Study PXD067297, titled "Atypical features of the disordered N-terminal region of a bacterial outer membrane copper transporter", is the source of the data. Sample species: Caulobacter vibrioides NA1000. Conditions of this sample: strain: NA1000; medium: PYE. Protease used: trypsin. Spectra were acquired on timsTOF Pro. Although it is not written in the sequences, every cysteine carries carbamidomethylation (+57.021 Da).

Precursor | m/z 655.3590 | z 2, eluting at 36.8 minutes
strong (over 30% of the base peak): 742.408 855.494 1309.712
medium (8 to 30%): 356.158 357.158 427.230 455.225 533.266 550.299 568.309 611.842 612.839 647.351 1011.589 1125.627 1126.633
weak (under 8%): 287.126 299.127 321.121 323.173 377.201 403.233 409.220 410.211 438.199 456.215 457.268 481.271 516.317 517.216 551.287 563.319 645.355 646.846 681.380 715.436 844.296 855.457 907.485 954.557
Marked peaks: y3 +VER = 403.233, y4 +I = 516.317, y5 +E = 645.355, y6 +P = 742.408, y7 +L = 855.494, y8 +V = 954.557, y9 +G = 1011.589, y10 +N = 1125.627, y10²⁺ = 563.319, y11²⁺ +P = 611.842, b4 = 356.158, b5 +V = 455.225, b6 +L = 568.309, b9 +PEI = 907.485, b5-NH3 = 438.199, b6-H2O = 550.299, b6-NH3 = 551.287, b7-H2O = 647.351, a5 = 427.230, prec-NH3²⁺ = 646.846, prec = 1309.712, y10 M+1 = 1126.633
Peptide matches:
* SPNGVLPEIVER [very strong]
Modified residues: none; Elemental formula: C57H96N16O19; Intensity explained: 81%; Backbone bonds with an ion: 9 of 11; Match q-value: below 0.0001; Organism: Caulobacter vibrioides; Measured neutral mass: 1308.703 Da; Residues whose order the peaks leave open: V10-R12